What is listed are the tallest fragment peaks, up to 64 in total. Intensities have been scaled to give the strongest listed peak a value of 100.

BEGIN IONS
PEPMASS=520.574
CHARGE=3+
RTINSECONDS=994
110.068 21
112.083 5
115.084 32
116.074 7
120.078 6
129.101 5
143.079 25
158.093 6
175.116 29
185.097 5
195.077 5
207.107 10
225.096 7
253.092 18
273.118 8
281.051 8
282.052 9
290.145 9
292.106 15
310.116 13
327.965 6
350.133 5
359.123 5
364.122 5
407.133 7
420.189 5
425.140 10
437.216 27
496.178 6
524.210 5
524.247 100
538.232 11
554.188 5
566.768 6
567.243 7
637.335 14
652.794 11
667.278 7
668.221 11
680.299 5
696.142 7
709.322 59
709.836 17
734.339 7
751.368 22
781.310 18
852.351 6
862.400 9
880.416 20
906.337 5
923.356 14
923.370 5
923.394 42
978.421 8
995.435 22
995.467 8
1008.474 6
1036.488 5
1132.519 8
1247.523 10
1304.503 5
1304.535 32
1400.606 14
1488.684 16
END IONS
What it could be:
* AALGDHDENISFDR (99%)
PTMs: none | Explained intensity: 70% | Order not fixed by the main ion series: none
Annotation: 175.12 = y1 +R, 290.15 = y2 +D, 437.22 = y3 +F, 524.25 = y4 +S, 637.34 = y5 +I, 751.37 = y6 +N, 880.42 = y7 +E, 995.44 = y8 +D, 1132.52 = y9 +H, 1247.52 = y10 +D, 1304.54 = y11 +G, 709.32 = y12^2 +L, 1488.68 = y13 +A, 143.08 = b2 +AA, 680.30 = b7, 923.39 = b9 +EN, 1036.49 = b10 +I, 158.09 = y1-NH3, 273.12 = y2-NH3, 420.19 = y3-NH3, 734.34 = y6-NH3, 862.40 = y7-H2O, 978.42 = y8-NH3, 1400.61 = y12-NH3, 115.08 = a2, 1008.47 = a10, 225.10 = DH-CO internal, 253.09 = DH internal, 310.12 = GDH internal, 350.13 = SFD internal, 359.12 = DEN internal, 425.14 = GDHD internal, 496.18 = HDEN internal, 120.08 = immonium F

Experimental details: Sample conditions: organism: Mycobacterium bovis BCG; medium: Sauton medium; extract: SDS-PAGE gel band, in-gel trypsin digest. The protein sample was treated with trypsin for digestion. The data come from TripleTOF 5600.